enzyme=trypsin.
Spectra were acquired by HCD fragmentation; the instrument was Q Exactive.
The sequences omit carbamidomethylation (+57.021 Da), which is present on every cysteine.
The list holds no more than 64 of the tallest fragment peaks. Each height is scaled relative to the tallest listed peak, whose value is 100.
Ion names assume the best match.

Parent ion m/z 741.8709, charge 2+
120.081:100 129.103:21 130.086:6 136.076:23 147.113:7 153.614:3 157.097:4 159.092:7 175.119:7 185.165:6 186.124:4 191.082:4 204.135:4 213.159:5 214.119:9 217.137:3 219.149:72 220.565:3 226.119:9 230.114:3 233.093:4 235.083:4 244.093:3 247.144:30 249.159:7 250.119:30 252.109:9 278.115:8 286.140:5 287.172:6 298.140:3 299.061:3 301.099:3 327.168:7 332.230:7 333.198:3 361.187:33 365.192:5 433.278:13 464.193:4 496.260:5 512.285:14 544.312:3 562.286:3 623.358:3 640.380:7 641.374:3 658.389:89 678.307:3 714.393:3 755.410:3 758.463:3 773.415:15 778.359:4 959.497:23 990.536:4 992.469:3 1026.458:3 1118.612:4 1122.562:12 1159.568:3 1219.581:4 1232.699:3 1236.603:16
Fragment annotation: {"imm(F)": 120.081, "y(1)-H2O+": 129.103, "y(1)-NH3+": 130.086, "imm(Y)": 136.076, "y(1)+": 147.113, "imm(W)": 159.092, "internal GK": 186.124, "internal VN": 214.119, "a(2)+": 219.149, "internal PQ": 226.119, "internal QT": 230.114, "b(2)+": 247.144, "internal NY-CO": 250.119, "internal NY": 278.115, "internal TGK": 287.172, "internal PQT": 327.168, "y(3)+": 332.230, "b(3)+": 361.187, "y(4)+": 433.278, "internal NYW": 464.193, "internal PQTGK": 512.285, "y(5)-NH3+": 544.312, "y(6)-H2O+": 640.380, "y(6)+": 658.389, "y(7)-H2O+": 755.410, "y(7)+": 773.415, "y(8)+": 959.497, "y(9)+": 1122.562, "y(10)-NH3+": 1219.581, "y(10)+": 1236.603}
Possible identities:
1. FVNYWDPQTGKK: 0.98
Mods: none
Formula: C70H99N17O19
Calculated monoisotopic mass: 1481.7303 Da
Precursor error: -2.1 ppm
Observed mass: 1481.727 Da
Residues whose order the peaks leave open: F1-V2, P7-Q8, G10-K11